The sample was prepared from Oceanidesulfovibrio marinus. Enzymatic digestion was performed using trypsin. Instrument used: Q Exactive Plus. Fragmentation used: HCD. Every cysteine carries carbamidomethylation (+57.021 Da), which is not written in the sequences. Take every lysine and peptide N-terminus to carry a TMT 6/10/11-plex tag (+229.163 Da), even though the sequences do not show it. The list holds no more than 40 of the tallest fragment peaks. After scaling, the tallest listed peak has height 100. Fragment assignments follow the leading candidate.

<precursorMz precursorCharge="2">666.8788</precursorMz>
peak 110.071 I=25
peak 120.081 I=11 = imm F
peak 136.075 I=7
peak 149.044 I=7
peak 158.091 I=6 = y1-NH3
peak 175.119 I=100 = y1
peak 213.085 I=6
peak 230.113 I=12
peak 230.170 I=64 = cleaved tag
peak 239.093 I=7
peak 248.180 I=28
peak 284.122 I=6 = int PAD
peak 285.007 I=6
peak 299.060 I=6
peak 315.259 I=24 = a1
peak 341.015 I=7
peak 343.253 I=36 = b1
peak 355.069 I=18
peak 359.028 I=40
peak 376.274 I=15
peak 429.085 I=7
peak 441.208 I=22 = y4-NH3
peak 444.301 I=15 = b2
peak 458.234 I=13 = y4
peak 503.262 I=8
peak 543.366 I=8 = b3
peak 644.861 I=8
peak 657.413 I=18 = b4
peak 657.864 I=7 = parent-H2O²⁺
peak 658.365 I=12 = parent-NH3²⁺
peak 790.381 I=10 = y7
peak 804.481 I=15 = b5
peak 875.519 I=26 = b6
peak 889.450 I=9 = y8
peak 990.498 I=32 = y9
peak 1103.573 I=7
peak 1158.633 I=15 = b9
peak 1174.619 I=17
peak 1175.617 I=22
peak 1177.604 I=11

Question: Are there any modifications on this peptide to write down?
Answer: No reportable modification.

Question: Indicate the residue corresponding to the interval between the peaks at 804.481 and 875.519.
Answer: Gap: 71.038 | Match: alanine (A) | Residue mass: 71.037

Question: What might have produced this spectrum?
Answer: ITVNFAPADR
Estimated probability: 99%

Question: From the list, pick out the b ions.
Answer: b1, b2, b3, b4, b5, b6 and b9.